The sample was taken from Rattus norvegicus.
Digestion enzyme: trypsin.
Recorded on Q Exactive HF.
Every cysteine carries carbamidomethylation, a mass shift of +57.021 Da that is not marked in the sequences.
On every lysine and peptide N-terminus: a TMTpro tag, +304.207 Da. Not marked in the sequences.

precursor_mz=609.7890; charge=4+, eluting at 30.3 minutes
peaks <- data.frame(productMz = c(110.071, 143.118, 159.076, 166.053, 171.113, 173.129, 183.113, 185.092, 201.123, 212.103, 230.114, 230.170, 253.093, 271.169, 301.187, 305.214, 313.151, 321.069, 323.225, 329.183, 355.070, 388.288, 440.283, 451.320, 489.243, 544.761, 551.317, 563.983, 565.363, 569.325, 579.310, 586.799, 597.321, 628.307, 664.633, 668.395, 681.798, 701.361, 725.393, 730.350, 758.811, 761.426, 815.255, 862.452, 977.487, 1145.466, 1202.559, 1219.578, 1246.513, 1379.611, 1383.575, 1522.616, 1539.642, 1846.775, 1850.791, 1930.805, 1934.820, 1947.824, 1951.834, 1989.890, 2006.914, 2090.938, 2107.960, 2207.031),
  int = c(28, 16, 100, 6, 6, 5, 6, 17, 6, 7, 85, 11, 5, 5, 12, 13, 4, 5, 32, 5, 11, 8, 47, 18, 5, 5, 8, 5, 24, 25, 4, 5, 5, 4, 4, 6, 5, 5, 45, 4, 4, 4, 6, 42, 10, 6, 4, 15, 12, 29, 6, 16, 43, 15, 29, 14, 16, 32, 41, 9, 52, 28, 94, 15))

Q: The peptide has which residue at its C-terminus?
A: Residue: lysine (K).

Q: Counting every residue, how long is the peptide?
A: 15 residues.

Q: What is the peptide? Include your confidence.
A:
#1 TGAVTYCCNQDHCNK | very strong

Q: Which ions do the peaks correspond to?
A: 725.393: y3, 1539.642: y9, 862.452: y4, 1379.611: y8, 110.071: immonium H, 565.363: y2, 451.320: y1, 1522.616: y9-NH3, 1219.578: y7, 305.214: whole tag, 977.487: y5, 329.183: internal GAVT, 489.243: y5^2, 544.761: y6-NH3^2, 681.798: y8-NH3^2, 1202.559: y7-NH3

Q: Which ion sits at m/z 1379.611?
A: m/z: 1379.611 | Ion: y8 | Description: the last 8 residues (CNQDHCNK), charge 1+

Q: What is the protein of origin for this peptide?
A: TGF-beta receptor type-1 (Tgfbr1, P80204), residues 88 to 102.

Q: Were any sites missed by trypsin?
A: Zero.